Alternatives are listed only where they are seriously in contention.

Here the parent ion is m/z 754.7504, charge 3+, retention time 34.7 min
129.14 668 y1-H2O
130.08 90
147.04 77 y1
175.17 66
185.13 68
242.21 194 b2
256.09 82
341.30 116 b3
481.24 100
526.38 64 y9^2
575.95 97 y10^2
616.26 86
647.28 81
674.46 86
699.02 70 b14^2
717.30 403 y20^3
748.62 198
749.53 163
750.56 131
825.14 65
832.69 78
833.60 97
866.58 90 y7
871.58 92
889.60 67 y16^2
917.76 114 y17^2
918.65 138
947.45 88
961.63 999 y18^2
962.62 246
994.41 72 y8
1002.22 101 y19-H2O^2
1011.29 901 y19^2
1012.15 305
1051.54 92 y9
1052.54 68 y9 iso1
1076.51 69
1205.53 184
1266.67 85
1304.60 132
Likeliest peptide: IKVSGLGDKVDVGKDQEFTVK (0.99)
Theoretical neutral mass: 2261.2267 Da
Intensity explained: 61%
Bonds covered: 10 of 20
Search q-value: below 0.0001
Protein: Filamin-A (Flna, Q8BTM8)
Residues: 974-994
Order taken from the database: L6-D11, D15-V20

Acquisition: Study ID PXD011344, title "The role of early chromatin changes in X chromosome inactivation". Species sampled: Mus musculus. Sample conditions: strain: TX1072 female embryonic stem cell line or derived clone; material: embryonic stem cell nuclear extract; extract: anti-FLAG immunoprecipitation, on-bead digest. The enzyme used for digestion was trypsin. Precursors were fragmented using HCD; instrument: Orbitrap Fusion. MS2 resolution: low (0.5 m/z tolerance).